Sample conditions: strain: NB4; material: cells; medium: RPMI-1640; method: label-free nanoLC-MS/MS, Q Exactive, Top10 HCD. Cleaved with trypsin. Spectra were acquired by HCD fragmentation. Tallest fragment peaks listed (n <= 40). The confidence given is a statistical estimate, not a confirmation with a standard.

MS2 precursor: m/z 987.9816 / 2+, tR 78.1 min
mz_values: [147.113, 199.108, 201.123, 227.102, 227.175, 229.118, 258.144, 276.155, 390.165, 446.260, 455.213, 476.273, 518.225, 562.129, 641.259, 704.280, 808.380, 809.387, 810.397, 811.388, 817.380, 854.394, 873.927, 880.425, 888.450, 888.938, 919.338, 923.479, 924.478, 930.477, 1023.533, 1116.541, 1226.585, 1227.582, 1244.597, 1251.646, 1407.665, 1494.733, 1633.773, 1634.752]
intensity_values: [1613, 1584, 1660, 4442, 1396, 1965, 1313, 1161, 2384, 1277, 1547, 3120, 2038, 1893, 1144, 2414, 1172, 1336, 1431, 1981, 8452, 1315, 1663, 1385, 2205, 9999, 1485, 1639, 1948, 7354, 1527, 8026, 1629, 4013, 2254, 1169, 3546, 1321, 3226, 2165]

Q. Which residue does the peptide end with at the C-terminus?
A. Lysine, K.

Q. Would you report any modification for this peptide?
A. Yes, this peptide has deamidation on Q16.

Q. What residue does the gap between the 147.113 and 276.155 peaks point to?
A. Peak-to-peak difference 129.042; matches glutamine (Q) with deamidation, residue mass 129.043.

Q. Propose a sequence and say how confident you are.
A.
1) IDLPEYQGEPDEISIQ(deam)K (very strong)

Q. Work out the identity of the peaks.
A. 147.113 y1 +K; 276.155 y2 +Q(deam); 476.273 y4 +SI; 930.477 y8; 1116.541 y10 +GE; 1244.597 y11 +Q; 1407.665 y12 +Y; 1633.773 y14 +PE; 817.380 y14++; 873.927 y15++ +L; 229.118 b2 +ID; 258.144 y2-H2O; 1226.585 y11-H2O; 1227.582 y11-NH3; 808.380 y14-H2O++; 201.123 a2; 199.108 int. PE-CO; 227.102 int. PE; 390.165 int. PEY; 455.213 int. DLPE; 518.225 int. PEYQ